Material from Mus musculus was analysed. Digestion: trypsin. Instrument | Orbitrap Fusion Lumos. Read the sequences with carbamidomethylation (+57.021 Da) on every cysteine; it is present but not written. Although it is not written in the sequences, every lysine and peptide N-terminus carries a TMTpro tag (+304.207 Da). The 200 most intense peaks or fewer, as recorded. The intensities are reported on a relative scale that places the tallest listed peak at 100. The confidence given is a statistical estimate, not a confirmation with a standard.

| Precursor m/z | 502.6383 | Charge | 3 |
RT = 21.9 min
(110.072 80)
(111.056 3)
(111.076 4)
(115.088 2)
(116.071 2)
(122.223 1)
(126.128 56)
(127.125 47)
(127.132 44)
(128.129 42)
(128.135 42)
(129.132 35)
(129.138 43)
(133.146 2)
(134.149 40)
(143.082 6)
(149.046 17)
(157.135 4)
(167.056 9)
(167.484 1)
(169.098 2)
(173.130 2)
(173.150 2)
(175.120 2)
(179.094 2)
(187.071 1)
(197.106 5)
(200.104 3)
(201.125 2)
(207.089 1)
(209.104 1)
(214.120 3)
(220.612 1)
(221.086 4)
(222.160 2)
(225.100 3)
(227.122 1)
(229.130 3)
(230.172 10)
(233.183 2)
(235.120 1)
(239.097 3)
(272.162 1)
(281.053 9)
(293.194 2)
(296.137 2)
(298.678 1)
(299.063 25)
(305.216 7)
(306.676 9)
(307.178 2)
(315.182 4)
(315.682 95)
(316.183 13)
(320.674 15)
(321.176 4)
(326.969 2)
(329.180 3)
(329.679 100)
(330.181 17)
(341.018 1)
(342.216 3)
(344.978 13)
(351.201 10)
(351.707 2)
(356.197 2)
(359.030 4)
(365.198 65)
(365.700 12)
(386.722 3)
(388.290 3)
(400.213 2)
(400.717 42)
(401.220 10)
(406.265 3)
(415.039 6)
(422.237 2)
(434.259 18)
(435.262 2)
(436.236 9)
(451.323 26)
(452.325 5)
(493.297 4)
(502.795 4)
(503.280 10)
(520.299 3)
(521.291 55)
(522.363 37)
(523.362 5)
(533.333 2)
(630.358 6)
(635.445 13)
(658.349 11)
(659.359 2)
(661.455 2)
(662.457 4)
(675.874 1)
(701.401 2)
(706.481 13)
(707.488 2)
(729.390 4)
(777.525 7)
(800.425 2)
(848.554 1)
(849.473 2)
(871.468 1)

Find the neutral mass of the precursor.
That works out to 1504.893 Da: (m/z − 1.00728) × 3.

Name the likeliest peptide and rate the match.
ESHAAALAK
Est. probability: 99%

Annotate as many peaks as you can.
[(110.072, "immonium H"), (111.076, "immonium H M+1"), (115.088, "internal AA-CO"), (126.128, "reporter"), (127.125, "reporter"), (127.132, "reporter"), (128.129, "reporter"), (128.135, "reporter"), (129.132, "reporter"), (129.138, "reporter"), (133.146, "reporter"), (134.149, "reporter"), (143.082, "internal AA"), (197.106, "internal SH-CO"), (207.089, "internal SH-H2O"), (209.104, "internal HA"), (214.120, "internal AAA"), (225.100, "internal SH"), (296.137, "internal SHA"), (305.216, "tag ion"), (320.674, "b3-H2O++"), (321.176, "b3-H2O++ M+1"), (329.679, "b3++"), (330.181, "b3++ M+1"), (365.198, "b4++"), (365.700, "b4++ M+1"), (400.717, "b5++"), (401.220, "b5++ M+1"), (406.265, "a1"), (434.259, "b1"), (435.262, "b1 M+1"), (436.236, "b6++"), (451.323, "y1"), (452.325, "y1 M+1"), (493.297, "a2"), (521.291, "b2"), (522.363, "y2"), (523.362, "y2 M+1"), (630.358, "a3"), (635.445, "y3"), (658.349, "b3"), (659.359, "b3 M+1"), (706.481, "y4"), (707.488, "y4 M+1"), (729.390, "b4"), (777.525, "y5"), (800.425, "b5"), (848.554, "y6"), (871.468, "b6")]

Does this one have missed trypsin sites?
No missed sites.

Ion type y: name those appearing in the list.
y1, y2, y3, y4, y5 and y6.